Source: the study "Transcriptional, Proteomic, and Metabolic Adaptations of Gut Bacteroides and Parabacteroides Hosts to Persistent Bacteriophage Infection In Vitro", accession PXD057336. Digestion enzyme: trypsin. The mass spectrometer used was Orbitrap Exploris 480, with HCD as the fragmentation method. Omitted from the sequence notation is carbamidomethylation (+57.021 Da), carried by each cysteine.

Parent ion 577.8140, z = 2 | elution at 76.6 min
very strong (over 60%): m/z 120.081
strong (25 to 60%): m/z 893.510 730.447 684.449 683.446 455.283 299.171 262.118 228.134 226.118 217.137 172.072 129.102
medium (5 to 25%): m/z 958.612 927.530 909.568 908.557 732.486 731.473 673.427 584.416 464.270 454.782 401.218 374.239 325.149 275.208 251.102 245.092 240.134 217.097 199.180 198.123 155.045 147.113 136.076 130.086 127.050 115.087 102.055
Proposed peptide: FNYGSLVNLK [99%]
Mods: none; Formula: C54H83N13O15; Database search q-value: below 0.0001; Protein match: Porin family protein (DWX27_02435, A0A3E4KNG1); Protein positions: 80-89; Observed mass: 1153.613 Da
Labelled peaks:
- imm(F), 120.081
- y1-H2O, 129.102
- y1-NH3, 130.086
- imm(Y), 136.076
- y1, 147.113
- b2-NH3, 245.092
- b2, 262.118
- y3, 374.239
- y6, 673.427
- y7, 730.447
- y8, 893.510